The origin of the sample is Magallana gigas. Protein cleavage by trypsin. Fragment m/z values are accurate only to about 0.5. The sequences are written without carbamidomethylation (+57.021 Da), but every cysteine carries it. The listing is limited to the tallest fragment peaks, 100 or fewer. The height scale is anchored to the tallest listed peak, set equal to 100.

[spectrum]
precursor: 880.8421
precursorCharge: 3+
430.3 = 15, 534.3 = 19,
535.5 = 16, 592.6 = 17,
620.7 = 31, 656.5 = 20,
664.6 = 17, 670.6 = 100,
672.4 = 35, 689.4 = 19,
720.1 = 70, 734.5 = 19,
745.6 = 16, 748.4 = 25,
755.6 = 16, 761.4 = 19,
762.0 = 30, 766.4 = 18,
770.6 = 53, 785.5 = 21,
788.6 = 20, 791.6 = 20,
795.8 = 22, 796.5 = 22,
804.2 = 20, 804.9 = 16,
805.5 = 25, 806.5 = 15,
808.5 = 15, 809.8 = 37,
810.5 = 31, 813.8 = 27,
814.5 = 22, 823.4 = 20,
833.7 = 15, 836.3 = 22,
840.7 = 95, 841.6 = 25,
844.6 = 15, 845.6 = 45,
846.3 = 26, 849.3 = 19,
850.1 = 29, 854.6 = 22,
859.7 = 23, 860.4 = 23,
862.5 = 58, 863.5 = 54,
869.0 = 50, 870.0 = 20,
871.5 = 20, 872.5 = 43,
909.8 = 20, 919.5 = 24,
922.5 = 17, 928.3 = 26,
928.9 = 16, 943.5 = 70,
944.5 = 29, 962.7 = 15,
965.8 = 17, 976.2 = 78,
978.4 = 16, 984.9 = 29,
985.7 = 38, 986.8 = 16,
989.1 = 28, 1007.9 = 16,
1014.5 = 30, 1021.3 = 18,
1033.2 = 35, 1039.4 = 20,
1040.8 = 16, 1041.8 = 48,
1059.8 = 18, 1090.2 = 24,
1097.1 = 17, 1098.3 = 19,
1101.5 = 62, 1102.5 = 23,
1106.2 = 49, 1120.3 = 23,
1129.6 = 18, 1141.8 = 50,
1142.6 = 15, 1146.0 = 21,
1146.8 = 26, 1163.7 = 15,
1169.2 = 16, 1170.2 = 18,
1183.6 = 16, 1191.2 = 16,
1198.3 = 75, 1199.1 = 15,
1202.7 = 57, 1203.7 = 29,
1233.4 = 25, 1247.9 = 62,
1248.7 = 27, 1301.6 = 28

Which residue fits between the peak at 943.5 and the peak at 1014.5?
The interval measures 71.0 and matches alanine (A), residue mass 71.0.

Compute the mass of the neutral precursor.
2639.504 Da, from (m/z − 1.00728) × 3.

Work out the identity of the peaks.
430.3 [y4] | 672.4 [y6 +IE] | 785.5 [y7 +L] | 872.5 [y8 +S] | 943.5 [y9 +A] | 1014.5 [y10 +A] | 1101.5 [y11 +S] | 1202.7 [y12 +T] | 1301.6 [y13 +V] | 976.2 [y19++] | 1033.2 [y20++ +N] | 1146.0 [y22++ +LL] | 810.5 [y23+++ +H] | 1183.6 [b10] | 620.7 [b11++ +G] | 670.6 [b12++ +V] | 720.1 [b13++ +V] | 770.6 [b14++ +T] | 1041.8 [b20++] | 1106.2 [b21++ +E] | 1141.8 [b22++ +A] | 1198.3 [b23++ +L] | 1247.9 [b24++ +V] | 854.6 [y17++ or y8-H2O] | 944.5 [y9 iso1] | 1102.5 [y11 iso1] | 1203.7 [y12 iso1]

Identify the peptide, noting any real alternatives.
VIHLLNDQHLGVVTSAASLIEALVK
P(correct): 99%
Close rivals: none

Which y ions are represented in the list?
y4, y6, y7, y8, y9, y10, y11, y12, y13, y19, y20, y22 and y23.

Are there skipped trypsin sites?
None were missed.